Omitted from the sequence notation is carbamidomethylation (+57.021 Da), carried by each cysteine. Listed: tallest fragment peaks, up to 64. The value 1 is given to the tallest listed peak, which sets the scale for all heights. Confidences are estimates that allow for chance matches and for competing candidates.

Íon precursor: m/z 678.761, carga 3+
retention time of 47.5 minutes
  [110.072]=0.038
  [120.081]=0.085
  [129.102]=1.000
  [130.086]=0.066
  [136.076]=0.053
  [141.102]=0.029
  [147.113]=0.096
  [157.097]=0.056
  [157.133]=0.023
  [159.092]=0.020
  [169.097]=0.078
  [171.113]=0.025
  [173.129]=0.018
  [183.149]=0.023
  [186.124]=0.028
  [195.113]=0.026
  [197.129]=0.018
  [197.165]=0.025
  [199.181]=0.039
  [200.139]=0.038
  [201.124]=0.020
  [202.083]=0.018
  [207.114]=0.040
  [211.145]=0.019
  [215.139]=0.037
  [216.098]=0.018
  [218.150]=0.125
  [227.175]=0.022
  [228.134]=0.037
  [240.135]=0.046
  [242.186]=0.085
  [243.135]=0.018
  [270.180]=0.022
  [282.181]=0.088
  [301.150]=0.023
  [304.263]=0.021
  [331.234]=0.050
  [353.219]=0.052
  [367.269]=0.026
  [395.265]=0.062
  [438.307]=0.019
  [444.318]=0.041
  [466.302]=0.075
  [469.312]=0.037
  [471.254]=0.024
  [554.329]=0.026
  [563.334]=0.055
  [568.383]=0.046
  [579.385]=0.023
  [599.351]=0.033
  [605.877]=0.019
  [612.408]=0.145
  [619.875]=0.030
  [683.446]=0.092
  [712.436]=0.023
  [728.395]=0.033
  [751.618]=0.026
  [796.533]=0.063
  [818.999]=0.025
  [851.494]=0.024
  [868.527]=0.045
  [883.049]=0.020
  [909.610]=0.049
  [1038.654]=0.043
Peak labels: 147.113 is y1 +K, 218.150 is y2 +A, 331.234 is y3 +L, 444.318 is y4 +L, 612.408 is y6 +PA, 683.446 is y7 +A, 796.533 is y8 +I, 909.610 is y9 +I, 1038.654 is y10 +E, 818.999 is y16++, 883.049 is y17++ +K, 157.097 is b2 +GV, 270.180 is b3 +L, 469.312 is b5 +KA, 568.383 is b6 +V, 868.527 is b9 +SNV, 563.334 is b11++ +KE, 619.875 is b12++ +I, 130.086 is y1-NH3, 200.139 is y2-H2O, 201.124 is y2-NH3, 851.494 is b9-NH3, 554.329 is b11-H2O++, 129.102 is a2, 242.186 is a3, 141.102 is internal AP-CO, 169.097 is internal AP, 171.113 is internal AV, 199.181 is internal II-CO, 202.083 is internal SN, 215.139 is internal EI-CO, 227.175 is internal II, 240.135 is internal APA, 243.135 is internal EI, 282.181 is internal IAP, 301.150 is internal VSN, 353.219 is internal IAPA, 395.265 is internal IIAP, 466.302 is internal PALLA, 471.254 is internal NVKE
Best match: GVLKAVSNVKEIIAPALLAK (99%)
Modified residues: none
Molecular formula: C94H168N24O25
Theoretical neutral mass: 2033.2612 Da
Share of listed intensity explained: 81%
Order taken from the database: G1-V2, S7-V9, P15-A16

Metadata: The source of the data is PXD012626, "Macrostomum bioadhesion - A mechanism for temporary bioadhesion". The sample was sourced from Macrostomum lignano. Sample details: strain: DV1. The proteins underwent trypsin digestion. The measurements used Q Exactive as the mass spectrometer and HCD for fragmentation.